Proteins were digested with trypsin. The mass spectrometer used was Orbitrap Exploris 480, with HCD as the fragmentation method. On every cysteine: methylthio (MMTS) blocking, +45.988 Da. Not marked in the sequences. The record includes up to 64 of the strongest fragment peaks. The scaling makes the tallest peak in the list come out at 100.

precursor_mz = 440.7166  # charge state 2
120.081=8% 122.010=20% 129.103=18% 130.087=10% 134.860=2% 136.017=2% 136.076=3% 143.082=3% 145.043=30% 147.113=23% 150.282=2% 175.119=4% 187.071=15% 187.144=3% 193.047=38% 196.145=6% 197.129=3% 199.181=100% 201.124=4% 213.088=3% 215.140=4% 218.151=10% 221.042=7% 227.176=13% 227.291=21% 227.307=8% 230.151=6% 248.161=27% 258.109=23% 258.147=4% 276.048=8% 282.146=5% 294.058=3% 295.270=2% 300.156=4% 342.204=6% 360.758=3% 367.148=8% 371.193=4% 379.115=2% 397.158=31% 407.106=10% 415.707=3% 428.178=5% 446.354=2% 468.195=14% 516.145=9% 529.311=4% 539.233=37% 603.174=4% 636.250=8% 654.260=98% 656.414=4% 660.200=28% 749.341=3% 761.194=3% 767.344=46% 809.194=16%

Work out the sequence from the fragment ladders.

At charge 2+, a precursor m/z of 440.7166 gives a neutral mass of 879.419 Da.

Start at 19.018 (water plus a proton) and follow the y series from the C-terminus:
y1 147.113: +128.095 = K
y2 248.161: +101.048 = T
y3 397.158: +148.997 = C(+45.99)
y4 468.195: +71.037 = A
y5 539.233: +71.038 = A
y6 654.260: +115.027 = D
y7 767.344: +113.084 = L/I
Intact peptide (MH+) less the final y ion: 113.08 = L/I

b ladder as read from the N-terminus, with a proton (1.007) as the base:
b2 227.176: +226.169 = a mass that would fit L/I + L/I
b3 342.204: +115.028 = D

With a calculated mass of 879.419 Da, LLDAACTK is the matched peptide. Caveat: nothing in these steps tells L from I.

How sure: 99%
Matched peaks: 147.113 [y1], 248.161 [y2], 397.158 [y3], 468.195 [y4], 539.233 [y5], 654.260 [y6], 767.344 [y7], 227.176 [b2], 342.204 [b3], 129.103 [y1-H2O], 130.087 [y1-NH3], 230.151 [y2-H2O], 636.250 [y6-H2O], 749.341 [y7-H2O], 199.181 [a2], 143.082 [int AA], 187.071 [int DA], 193.047 [int AC-CO], 221.042 [int AC], 258.109 [int DAA], 300.156 [int LDA], 371.193 [int LDAA], 407.106 [int DAAC]